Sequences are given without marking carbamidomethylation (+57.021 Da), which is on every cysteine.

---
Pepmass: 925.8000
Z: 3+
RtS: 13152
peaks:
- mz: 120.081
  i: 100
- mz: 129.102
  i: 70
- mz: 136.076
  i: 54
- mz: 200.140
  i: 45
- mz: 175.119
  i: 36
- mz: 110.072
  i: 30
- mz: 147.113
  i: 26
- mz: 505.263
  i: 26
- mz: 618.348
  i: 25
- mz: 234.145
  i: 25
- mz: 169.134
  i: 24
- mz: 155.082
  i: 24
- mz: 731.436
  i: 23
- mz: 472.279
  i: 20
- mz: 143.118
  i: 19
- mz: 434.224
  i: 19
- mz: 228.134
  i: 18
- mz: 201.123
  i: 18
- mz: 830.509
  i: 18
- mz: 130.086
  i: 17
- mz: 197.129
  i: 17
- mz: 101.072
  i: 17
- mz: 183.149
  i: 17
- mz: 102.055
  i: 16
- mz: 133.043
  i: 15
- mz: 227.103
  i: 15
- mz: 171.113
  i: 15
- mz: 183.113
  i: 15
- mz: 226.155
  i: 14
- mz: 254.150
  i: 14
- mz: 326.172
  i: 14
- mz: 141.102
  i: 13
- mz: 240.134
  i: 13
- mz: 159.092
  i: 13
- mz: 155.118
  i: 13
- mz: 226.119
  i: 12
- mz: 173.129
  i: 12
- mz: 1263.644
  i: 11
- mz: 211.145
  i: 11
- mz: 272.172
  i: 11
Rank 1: GLSAGSLSESAVGPVEACCLVILAAESK [strong]
Calculated monoisotopic mass: 2774.3830 Da | Mass error: -1.8 ppm | Intensity explained: 42% | Backbone bonds with an ion: 9 of 27 | Protein: Cerebral cavernous malformations 2 protein (CCM2, Q9BSQ5) | Organism: Homo sapiens | Neutral mass: 2774.378 Da
Identified fragments: 147.113 y1, 234.145 y2, 434.224 y4, 505.263 y5, 618.348 y6, 731.436 y7, 830.509 y8, 1263.644 y11, 171.113 b2, 129.102 y1-H2O, 130.086 y1-NH3, 240.134 b3-H2O, 143.118 a2, 228.134 int. AVG, 254.150 int. VGP, 326.172 int. PVE, 102.055 imm E, 133.043 imm C(cam)

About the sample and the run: The sample was prepared from Homo sapiens. Conditions of this sample: material: peripheral blood mononuclear cells; treatment: untreated control; extract: cytoplasmic proteins; method: LC-MS/MS, Q Exactive. The digesting enzyme was trypsin. Fragment ions were generated by HCD.